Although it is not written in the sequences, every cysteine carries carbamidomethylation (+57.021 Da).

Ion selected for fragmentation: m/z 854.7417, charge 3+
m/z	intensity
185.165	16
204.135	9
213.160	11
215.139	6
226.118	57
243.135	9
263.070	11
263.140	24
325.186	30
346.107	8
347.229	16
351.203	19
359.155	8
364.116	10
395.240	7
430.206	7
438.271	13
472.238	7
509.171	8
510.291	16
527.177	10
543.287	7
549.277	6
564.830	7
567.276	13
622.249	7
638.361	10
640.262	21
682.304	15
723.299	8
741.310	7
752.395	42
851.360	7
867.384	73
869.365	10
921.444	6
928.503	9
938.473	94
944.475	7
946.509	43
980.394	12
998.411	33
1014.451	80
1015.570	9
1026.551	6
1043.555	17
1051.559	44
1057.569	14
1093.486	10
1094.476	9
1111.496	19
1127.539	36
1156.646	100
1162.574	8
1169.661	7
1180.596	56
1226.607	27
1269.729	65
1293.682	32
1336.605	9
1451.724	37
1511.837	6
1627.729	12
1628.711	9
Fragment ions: y2 204.135; b2 263.070; internal PQV 325.186; b3-H2O 346.107; y3 351.203; internal TQE 359.155; b3 364.116; internal LPQV 438.271; internal ITQE 472.238; b4-H2O 509.171; b4 527.177; y5 567.276; b5-H2O 622.249; b5 640.262; y6 682.304; b6-H2O 723.299; b6 741.310; b7-H2O 851.360; y8 867.384; b7 869.365; b8-H2O 980.394; b8 998.411; y9 1014.451; b9-H2O 1093.486; b9-NH3 1094.476; b9 1111.496; y10 1127.539; y11 1226.607; b11 1336.605; y13 1451.724
First choice: M[Oxidation]DTYITQELPQVLFGQDSEFGK
ID confidence: 0.99
Other candidates: none found
Modifications: oxidation on M1; Theoretical neutral mass: 2561.1996 Da; Explained intensity: 42%; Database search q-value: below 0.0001; Source protein: S-formylglutathione hydrolase (SMACR_02251, A0A8S8ZJR2); Organism: Sordaria macrospora
Likely interfering peptide: LVANPLHNSPLLIELWNQYSLK (3+), giving b2 213.160; y3 347.229; y4 510.291; y6 752.395; y7 938.473; b9 946.509; b10 1043.555; y8 1051.559; b11 1156.646; y9 1180.596; b12 1269.729; y10 1293.682

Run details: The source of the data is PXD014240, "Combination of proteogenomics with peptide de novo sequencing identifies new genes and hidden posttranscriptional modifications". The material is from Sordaria macrospora. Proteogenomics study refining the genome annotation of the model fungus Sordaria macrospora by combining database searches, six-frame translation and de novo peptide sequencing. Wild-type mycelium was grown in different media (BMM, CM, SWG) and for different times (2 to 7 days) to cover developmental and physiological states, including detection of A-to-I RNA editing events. Sample conditions: strain: R19027 (wild type); genotype: wild type; genome: PRJNA391581; material: mycelium; time: 7 days; medium: BMM liquid medium; method: trypsin digestion, pH 8. The protease here was trypsin.